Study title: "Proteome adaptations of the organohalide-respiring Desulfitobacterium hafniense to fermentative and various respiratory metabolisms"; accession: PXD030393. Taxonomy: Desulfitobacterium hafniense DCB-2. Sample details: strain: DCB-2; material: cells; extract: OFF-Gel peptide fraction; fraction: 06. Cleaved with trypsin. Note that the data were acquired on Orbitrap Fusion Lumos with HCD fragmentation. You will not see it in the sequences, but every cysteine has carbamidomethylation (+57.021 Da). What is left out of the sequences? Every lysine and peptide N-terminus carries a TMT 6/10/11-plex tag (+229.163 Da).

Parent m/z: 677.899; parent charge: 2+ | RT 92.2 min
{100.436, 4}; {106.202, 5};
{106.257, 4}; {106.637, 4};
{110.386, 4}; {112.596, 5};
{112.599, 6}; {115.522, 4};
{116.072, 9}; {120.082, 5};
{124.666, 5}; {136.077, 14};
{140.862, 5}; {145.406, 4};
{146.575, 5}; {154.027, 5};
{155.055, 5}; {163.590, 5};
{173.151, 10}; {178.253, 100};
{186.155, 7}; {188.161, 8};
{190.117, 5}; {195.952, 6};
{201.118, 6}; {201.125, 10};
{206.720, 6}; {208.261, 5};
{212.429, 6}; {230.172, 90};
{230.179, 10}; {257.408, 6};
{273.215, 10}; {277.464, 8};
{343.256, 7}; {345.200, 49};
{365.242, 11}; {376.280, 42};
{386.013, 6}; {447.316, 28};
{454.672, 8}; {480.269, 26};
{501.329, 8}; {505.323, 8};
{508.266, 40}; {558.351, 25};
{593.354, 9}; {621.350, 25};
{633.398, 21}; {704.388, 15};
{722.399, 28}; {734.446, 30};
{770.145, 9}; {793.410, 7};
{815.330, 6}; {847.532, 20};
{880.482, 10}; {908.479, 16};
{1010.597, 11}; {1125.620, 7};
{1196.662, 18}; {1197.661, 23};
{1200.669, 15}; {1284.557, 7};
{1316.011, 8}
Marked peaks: [(136.077, "Y immonium"), (230.172, "intact tag"), (345.200, "b1"), (376.280, "y1"), (447.316, "y2"), (480.269, "a2"), (508.266, "b2"), (593.354, "a3"), (621.350, "b3"), (633.398, "y3"), (704.388, "b4-H2O"), (722.399, "b4"), (734.446, "y4"), (847.532, "y5"), (880.482, "a5"), (908.479, "b5"), (1010.597, "y6")]
Putative IDs:
#1 DYLTWAK: near certain
Matched intensity: 51%
From protein: Putative restriction endonuclease domain-containing protein (Dhaf_1002, B8FYH5)
Protein positions: 18-24
Order not shown by the fragments: none